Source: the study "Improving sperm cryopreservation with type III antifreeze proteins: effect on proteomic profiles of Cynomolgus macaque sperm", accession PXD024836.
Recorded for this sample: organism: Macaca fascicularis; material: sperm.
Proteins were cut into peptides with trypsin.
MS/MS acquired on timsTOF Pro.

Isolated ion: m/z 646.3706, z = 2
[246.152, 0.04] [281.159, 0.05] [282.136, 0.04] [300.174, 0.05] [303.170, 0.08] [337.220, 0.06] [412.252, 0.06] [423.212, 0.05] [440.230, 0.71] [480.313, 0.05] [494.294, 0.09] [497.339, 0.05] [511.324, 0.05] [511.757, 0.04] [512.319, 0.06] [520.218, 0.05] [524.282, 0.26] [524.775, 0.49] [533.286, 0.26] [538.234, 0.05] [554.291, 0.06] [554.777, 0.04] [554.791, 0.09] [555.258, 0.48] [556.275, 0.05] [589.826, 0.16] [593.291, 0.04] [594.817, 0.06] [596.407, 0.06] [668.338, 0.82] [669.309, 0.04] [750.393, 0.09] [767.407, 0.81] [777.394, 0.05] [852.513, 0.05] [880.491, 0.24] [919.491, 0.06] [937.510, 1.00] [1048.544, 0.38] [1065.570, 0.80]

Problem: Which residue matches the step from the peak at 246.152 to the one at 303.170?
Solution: The spacing comes out at 57.018. That corresponds to glycine (G), residue mass 57.021.

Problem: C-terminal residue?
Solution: R (arginine).

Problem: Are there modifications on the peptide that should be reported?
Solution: No modifications to list.

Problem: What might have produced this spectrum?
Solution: LIQGLVLDHGAR - 99%

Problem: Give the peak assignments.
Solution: 246.15 -> y2; 303.17 -> y3; 337.22 -> b3-H2O; 412.25 -> b4; 440.23 -> y4; 524.28 -> y10-H2O++; 524.78 -> y10-NH3++; 533.29 -> y10++; 538.23 -> y5-NH3; 555.26 -> y5; 589.83 -> y11++; 668.34 -> y6; 767.41 -> y7; 852.51 -> b8; 880.49 -> y8; 919.49 -> y9-H2O; 937.51 -> y9; 1048.54 -> y10-NH3; 1065.57 -> y10